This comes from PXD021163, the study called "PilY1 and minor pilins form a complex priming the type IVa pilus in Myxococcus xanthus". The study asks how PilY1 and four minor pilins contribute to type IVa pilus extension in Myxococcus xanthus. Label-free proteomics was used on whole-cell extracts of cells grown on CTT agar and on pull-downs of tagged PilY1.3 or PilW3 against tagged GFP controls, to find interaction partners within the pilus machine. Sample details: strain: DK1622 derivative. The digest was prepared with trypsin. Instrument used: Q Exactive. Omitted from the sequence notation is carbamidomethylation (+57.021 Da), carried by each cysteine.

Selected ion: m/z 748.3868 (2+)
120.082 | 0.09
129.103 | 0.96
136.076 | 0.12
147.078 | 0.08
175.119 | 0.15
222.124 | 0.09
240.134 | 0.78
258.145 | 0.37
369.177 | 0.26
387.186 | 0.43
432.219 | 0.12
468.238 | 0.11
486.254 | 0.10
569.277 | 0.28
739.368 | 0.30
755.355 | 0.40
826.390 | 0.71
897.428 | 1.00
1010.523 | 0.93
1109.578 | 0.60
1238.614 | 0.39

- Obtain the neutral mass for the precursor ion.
  1494.759 Da. Working: subtract the proton mass 1.00728 from the m/z, then multiply by 2.

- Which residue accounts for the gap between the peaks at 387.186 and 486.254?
  Between the peaks lies a gap of 99.068, matching valine (V), for which the residue mass is 99.068.

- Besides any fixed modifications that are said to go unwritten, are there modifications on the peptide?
  Modifications to report: none.

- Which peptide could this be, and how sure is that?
  EKEVLAAWHQER
Certainty: firm

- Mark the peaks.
  175.119 = y1 | 240.134 = b2-H2O | 258.145 = b2 | 369.177 = b3-H2O | 387.186 = b3 | 432.219 = y3 | 468.238 = b4-H2O | 486.254 = b4 | 569.277 = y4 | 739.368 = precursor-H2O^2+ | 755.355 = y5 | 826.390 = y6 | 897.428 = y7 | 1010.523 = y8 | 1109.578 = y9 | 1238.614 = y10

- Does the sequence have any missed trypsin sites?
  Missed sites: 1, after K2.

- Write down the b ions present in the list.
  b2, b3 and b4.